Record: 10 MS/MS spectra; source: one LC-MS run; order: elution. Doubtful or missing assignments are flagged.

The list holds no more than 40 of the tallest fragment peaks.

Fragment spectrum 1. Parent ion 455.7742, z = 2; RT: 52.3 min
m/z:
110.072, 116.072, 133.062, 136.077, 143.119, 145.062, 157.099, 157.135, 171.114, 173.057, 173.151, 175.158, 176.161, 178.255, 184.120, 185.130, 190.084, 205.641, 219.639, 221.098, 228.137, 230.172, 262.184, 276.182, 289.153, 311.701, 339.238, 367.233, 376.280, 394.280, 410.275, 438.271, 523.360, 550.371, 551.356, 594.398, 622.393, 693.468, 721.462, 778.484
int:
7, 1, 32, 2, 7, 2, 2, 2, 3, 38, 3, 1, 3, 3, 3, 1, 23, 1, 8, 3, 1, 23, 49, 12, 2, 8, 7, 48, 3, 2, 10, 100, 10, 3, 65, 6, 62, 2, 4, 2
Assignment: [+229.1629]-HAIAVGN
P(correct): 99%
PTMs: a TMT 6/10/11-plex tag on the N-terminus
Explained intensity: 82%
Cleavages seen: 6 of 6
Measured neutral mass: 909.534 Da
Termini: one end was not made by the enzyme
Peak annotations: 110.07 is imm(H); 133.06 is y1; 143.12 is int AV-CO; 157.10 is int VG; 157.14 is int AI-CO; 171.11 is int AV; 173.06 is y2-NH3; 185.13 is int AI; 190.08 is y2; 228.14 is int AVG; 230.17 is cleaved tag; 289.15 is y3; 311.70 is b4++; 339.24 is a1; 367.23 is b1; 410.28 is a2; 438.27 is b2; 523.36 is a3; 551.36 is b3; 594.40 is a4; 622.39 is b4; 693.47 is a5; 721.46 is b5; 778.48 is b6

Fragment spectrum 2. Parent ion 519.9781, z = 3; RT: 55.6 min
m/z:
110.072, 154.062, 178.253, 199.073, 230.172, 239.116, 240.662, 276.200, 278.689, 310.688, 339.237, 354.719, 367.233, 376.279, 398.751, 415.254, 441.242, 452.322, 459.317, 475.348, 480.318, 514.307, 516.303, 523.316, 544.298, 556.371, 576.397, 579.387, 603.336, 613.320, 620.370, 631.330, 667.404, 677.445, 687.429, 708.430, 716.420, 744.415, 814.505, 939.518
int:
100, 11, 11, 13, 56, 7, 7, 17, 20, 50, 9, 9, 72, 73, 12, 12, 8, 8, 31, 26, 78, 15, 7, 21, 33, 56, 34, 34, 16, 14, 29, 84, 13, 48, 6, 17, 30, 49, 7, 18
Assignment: [+229.1629]-GQQ[+0.9840]SIHTTVK[+229.1629]
P(correct): 95%
PTMs: a TMT 6/10/11-plex tag on the N-terminus, deamidation on Q3 and a TMT 6/10/11-plex tag on K10
Explained intensity: 53%
Cleavages seen: 8 of 9
Measured neutral mass: 1556.912 Da
Peak annotations: 110.07 is imm(H); 230.17 is cleaved tag; 239.12 is int HT; 376.28 is y1; 398.75 is y5-H2O++; 415.25 is b2; 441.24 is b6++; 475.35 is y2; 516.30 is a3; 544.30 is b3; 576.40 is y3; 603.34 is a4; 613.32 is b4-H2O; 631.33 is b4; 677.45 is y4; 716.42 is a5; 744.42 is b5; 814.51 is y5

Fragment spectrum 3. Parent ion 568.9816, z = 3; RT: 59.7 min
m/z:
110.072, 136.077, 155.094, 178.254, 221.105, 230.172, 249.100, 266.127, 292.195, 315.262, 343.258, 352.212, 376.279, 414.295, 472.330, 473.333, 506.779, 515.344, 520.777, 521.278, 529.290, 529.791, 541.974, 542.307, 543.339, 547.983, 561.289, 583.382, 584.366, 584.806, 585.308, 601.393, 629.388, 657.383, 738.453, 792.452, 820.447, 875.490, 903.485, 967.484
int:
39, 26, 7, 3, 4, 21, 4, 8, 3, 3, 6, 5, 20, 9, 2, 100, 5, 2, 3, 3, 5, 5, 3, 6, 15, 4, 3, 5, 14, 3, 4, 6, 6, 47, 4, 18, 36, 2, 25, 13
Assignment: [+229.1629]-LAQ[+0.9840]NYM[+15.9949]HQPK[+229.1629]
P(correct): 95%
PTMs: a TMT 6/10/11-plex tag on the N-terminus, deamidation on Q3, oxidation on M6 and a TMT 6/10/11-plex tag on K10
Explained intensity: 85%
Cleavages seen: 9 of 9
Measured neutral mass: 1703.923 Da
Peak annotations: 110.07 is imm(H); 136.08 is imm(Y); 230.17 is cleaved tag; 266.13 is int HQ; 315.26 is a1; 343.26 is b1; 376.28 is y1; 414.30 is b2; 473.33 is y2; 515.34 is a3; 543.34 is b3; 583.38 is y3-H2O; 584.37 is y3-NH3; 601.39 is y3; 629.39 is a4; 657.38 is b4; 738.45 is y4; 792.45 is a5; 820.45 is b5; 903.49 is b6-CH4SO; 967.48 is b6

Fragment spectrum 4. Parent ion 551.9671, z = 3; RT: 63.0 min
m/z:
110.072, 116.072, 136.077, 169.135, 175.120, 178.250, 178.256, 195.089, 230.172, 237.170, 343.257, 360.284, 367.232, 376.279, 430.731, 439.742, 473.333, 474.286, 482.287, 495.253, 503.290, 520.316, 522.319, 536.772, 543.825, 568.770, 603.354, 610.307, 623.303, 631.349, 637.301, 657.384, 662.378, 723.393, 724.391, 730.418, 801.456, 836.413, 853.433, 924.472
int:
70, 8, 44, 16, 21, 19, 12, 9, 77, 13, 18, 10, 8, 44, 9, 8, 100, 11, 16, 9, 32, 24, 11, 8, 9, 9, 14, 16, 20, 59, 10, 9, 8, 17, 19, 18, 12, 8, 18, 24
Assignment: [+229.1629]-LC[+57.0215]QVAENQGHLR
P(correct): 99%
PTMs: a TMT 6/10/11-plex tag on the N-terminus and carbamidomethylation on C2
Explained intensity: 47%
Cleavages seen: 8 of 11
Measured neutral mass: 1652.879 Da
Termini: one end was not made by the enzyme
Peak annotations: 110.07 is imm(H); 175.12 is y1; 230.17 is cleaved tag; 343.26 is b1; 482.29 is y4; 503.29 is b2; 603.35 is a3; 631.35 is b3; 724.39 is y6; 730.42 is b4; 801.46 is b5; 836.41 is y7-NH3; 853.43 is y7; 924.47 is y8

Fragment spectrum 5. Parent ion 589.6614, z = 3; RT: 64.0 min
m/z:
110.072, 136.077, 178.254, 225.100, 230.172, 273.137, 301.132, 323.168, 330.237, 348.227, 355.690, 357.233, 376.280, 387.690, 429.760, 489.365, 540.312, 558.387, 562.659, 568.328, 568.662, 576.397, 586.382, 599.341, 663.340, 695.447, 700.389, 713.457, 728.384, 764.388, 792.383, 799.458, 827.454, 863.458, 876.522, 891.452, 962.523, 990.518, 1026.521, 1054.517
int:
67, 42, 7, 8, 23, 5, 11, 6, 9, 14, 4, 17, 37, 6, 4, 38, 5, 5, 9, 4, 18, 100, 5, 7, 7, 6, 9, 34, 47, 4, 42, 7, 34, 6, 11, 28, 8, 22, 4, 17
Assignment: [+229.1629]-QM[+15.9949]GTEVYHSLK[+229.1629]
P(correct): 99%
PTMs: a TMT 6/10/11-plex tag on the N-terminus, oxidation on M2 and a TMT 6/10/11-plex tag on K11
Explained intensity: 89%
Cleavages seen: 7 of 10
Measured neutral mass: 1765.962 Da
Termini: one end was not made by the enzyme
Peak annotations: 110.07 is imm(H); 136.08 is imm(Y); 225.10 is int HS; 230.17 is cleaved tag; 273.14 is int YH-CO; 301.13 is int YH; 330.24 is a1; 348.23 is y4-H2O++; 357.23 is y4++; 376.28 is y1; 429.76 is y5-H2O++; 489.37 is y2; 558.39 is y3-H2O; 568.33 is precursor-CH4SO+++; 576.40 is y3; 599.34 is b4-CH4SO; 663.34 is b4; 695.45 is y4-H2O; 713.46 is y4; 728.38 is b5-CH4SO; 764.39 is a5; 792.38 is b5; 827.45 is b6-CH4SO; 863.46 is a6; 876.52 is y5; 891.45 is b6; 990.52 is b7-CH4SO; 1026.52 is a7; 1054.52 is b7

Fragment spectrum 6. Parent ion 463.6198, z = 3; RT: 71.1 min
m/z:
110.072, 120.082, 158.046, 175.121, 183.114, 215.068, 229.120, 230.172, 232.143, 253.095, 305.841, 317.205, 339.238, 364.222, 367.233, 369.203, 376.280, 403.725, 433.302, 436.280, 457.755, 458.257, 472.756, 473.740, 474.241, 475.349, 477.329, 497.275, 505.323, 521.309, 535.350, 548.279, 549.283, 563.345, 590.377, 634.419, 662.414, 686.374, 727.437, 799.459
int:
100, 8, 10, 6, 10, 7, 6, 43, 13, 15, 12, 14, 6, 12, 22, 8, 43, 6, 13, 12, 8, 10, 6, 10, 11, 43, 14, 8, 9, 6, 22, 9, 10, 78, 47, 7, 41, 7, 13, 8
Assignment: [+229.1629]-SFVVHDVK[+229.1629]
P(correct): 99%
PTMs: a TMT 6/10/11-plex tag on the N-terminus and a TMT 6/10/11-plex tag on K8
Explained intensity: 69%
Cleavages seen: 6 of 7
Measured neutral mass: 1387.838 Da
Termini: one end was not made by the enzyme
Peak annotations: 110.07 is imm(H); 120.08 is imm(F); 230.17 is cleaved tag; 253.10 is int HD; 317.21 is b1; 364.22 is y4++; 376.28 is y1; 436.28 is a2; 457.76 is b6++; 475.35 is y2; 535.35 is a3; 563.35 is b3; 590.38 is y3; 634.42 is a4; 662.41 is b4; 727.44 is y4

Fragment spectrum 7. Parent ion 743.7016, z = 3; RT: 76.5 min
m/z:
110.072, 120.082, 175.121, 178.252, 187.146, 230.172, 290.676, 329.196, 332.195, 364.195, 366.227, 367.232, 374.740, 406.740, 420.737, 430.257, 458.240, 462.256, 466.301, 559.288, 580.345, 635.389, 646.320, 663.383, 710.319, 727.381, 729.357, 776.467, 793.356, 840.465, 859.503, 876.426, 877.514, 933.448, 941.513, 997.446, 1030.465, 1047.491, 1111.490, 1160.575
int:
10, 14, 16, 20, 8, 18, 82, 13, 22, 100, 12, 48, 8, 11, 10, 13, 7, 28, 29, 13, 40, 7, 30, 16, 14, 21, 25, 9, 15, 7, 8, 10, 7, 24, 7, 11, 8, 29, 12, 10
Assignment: [+229.1629]-HVNM[+15.9949]LTLNGFM[+31.9898]STEAMR
P(correct): 25%
Could also be: [+229.1629]-HVNM[+15.9949]LTLNGFMSTEAM[+31.9898]R 15%
Measured neutral mass: 2228.083 Da
Peak annotations under the best match: 110.07 is imm(H); 120.08 is imm(F); 175.12 is y1; 230.17 is cleaved tag; 290.68 is b3++; 364.20 is b4++; 367.23 is b1; 420.74 is b5++; 462.26 is b6-H2O++; 466.30 is b2; 580.35 is b3; 663.38 is b4-CH4SO; 727.38 is b4; 776.47 is b5-CH4SO; 840.47 is b5; 877.51 is b6-CH4SO; 941.51 is b6

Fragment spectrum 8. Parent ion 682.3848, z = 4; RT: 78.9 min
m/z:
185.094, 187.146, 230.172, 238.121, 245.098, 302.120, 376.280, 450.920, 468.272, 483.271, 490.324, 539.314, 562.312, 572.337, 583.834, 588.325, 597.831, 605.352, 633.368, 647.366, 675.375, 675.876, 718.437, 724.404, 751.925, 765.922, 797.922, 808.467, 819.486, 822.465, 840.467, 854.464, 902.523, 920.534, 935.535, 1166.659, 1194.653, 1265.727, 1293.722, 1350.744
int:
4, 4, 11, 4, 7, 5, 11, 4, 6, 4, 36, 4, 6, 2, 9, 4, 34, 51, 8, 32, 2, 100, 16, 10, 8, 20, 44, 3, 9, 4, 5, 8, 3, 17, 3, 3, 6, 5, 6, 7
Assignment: [+229.1629]-IHRPSDTSAVGPM[+15.9949]LVTTLN[+0.9840]NK[+229.1629]
P(correct): 95%
PTMs: a TMT 6/10/11-plex tag on the N-terminus, oxidation on M13, deamidation on N19 and a TMT 6/10/11-plex tag on K21
Explained intensity: 86%
Cleavages seen: 14 of 20
Measured neutral mass: 2725.510 Da
Peak annotations: 185.09 is int PS; 230.17 is cleaved tag; 245.10 is int PM[+15.9949]; 302.12 is int GPM[+15.9949]; 376.28 is y1; 450.92 is b11+++; 468.27 is b6++; 483.27 is b12+++; 490.32 is y2; 562.31 is b8++; 588.33 is y3-NH3; 597.83 is b9++; 605.35 is y3; 647.37 is b10++; 675.88 is b11++; 718.44 is y4; 724.40 is b12++; 797.92 is b13++; 819.49 is y5; 854.46 is b14++; 902.52 is y6-H2O; 920.53 is y6; 935.54 is b6; 1166.66 is a9; 1194.65 is b9; 1265.73 is a10; 1293.72 is b10; 1350.74 is b11

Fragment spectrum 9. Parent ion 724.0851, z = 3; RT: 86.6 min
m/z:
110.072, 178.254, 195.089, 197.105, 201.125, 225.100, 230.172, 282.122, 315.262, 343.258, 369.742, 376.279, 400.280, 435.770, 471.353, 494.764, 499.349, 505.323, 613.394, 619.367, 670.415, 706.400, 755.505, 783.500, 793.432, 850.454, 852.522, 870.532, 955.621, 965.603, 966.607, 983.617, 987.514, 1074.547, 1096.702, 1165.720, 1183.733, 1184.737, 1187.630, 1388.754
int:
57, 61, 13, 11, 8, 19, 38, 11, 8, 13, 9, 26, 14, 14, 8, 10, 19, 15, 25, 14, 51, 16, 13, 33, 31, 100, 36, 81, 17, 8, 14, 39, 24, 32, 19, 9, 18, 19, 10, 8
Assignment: [+229.1629]-LGVNGISIISHGSSNEK[+229.1629]
P(correct): 99%
PTMs: a TMT 6/10/11-plex tag on the N-terminus and a TMT 6/10/11-plex tag on K17
Explained intensity: 88%
Cleavages seen: 16 of 16
Measured neutral mass: 2169.233 Da
Termini: one end was not made by the enzyme
Peak annotations: 110.07 is imm(H); 195.09 is int HG; 197.11 is int SH-CO; 201.13 is int IS; 225.10 is int SH; 230.17 is cleaved tag; 282.12 is int SHG; 315.26 is a1; 343.26 is b1; 376.28 is y1; 400.28 is b2; 471.35 is a3; 499.35 is b3; 505.32 is y2; 613.39 is b4; 619.37 is y3; 670.42 is b5; 706.40 is y4; 755.51 is a6; 783.50 is b6; 793.43 is y5; 850.45 is y6; 852.52 is b7-H2O; 870.53 is b7; 955.62 is a8; 965.60 is b8-H2O; 983.62 is b8; 987.51 is y7; 1074.55 is y8; 1096.70 is b9; 1165.72 is b10-H2O; 1183.73 is b10; 1184.74 is b10 isotope; 1187.63 is y9

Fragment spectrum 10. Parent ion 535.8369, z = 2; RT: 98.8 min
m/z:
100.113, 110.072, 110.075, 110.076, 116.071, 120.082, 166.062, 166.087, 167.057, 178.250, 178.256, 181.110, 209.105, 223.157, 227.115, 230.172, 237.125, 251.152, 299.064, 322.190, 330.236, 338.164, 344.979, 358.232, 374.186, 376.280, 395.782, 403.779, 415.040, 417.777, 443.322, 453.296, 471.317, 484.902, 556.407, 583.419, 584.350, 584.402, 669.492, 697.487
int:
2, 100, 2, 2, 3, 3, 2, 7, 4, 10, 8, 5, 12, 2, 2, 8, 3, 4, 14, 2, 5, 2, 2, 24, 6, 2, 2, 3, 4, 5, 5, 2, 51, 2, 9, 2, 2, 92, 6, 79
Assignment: [+229.1629]-QLLLHAF
P(correct): 95%
PTMs: a TMT 6/10/11-plex tag on the N-terminus
Explained intensity: 86%
Cleavages seen: 6 of 6
Measured neutral mass: 1069.659 Da
Termini: one end was not made by the enzyme
Peak annotations: 110.07 is imm(H); 120.08 is imm(F); 166.09 is y1; 181.11 is int HA-CO; 209.11 is int HA; 223.16 is int LH-CO; 230.17 is cleaved tag; 237.13 is y2; 251.15 is int LH; 322.19 is int LHA; 330.24 is a1; 358.23 is b1; 374.19 is y3; 417.78 is b5++; 443.32 is a2; 453.30 is b6++; 471.32 is b2; 556.41 is a3; 584.40 is b3; 669.49 is a4; 697.49 is b4

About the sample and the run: Sample from Desulfitobacterium hafniense DCB-2. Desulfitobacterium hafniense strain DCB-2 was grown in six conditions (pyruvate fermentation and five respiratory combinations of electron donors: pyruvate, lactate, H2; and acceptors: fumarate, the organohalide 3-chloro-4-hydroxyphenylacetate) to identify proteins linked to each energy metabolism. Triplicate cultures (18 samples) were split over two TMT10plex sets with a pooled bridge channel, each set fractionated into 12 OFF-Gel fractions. Sample conditions: strain: DCB-2; material: cells; extract: OFF-Gel peptide fraction; fraction: 09. Proteins were digested with trypsin. Spectra from Orbitrap Fusion Lumos, fragmentation method HCD.